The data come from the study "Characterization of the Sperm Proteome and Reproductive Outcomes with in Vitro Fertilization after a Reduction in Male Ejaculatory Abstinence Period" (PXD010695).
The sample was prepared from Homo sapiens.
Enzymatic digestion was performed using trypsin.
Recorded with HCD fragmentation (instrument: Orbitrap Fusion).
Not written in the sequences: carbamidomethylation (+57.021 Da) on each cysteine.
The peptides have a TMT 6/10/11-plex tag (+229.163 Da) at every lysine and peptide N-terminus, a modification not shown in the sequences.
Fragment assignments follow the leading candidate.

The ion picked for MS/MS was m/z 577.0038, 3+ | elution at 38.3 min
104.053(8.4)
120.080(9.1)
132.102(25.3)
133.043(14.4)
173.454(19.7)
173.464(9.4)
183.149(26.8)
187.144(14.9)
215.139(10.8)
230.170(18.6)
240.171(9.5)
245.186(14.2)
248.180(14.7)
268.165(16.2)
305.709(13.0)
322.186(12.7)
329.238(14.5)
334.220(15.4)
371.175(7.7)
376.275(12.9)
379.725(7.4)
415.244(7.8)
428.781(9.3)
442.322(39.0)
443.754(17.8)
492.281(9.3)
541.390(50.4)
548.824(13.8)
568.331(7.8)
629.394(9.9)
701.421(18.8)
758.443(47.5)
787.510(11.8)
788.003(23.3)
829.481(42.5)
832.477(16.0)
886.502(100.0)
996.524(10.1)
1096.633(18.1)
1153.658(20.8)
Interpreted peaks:
104.053	imm M
132.102	y1
133.043	imm C(cam)
187.144	int TL-CO
215.139	int TL
230.170	cleaved tag
245.186	y2
268.165	int GPI
329.238	b1
442.322	b2
541.390	b3
701.421	b4
758.443	b5
829.481	b6
886.502	b7
1096.633	b9
1153.658	b10
Match: VLVCGAGPIGMVTLL
Estimated confidence: very strong, 99%
PTMs: only the fixed ones
Calculated monoisotopic mass: 1727.9881 Da
Error: +0.9 ppm
Cleavages seen: 11 of 14
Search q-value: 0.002
Protein match: Sorbitol dehydrogenase (SORD, Q00796)
Residues: 176-190
Species: Homo sapiens
Precursor neutral mass: 1727.990 Da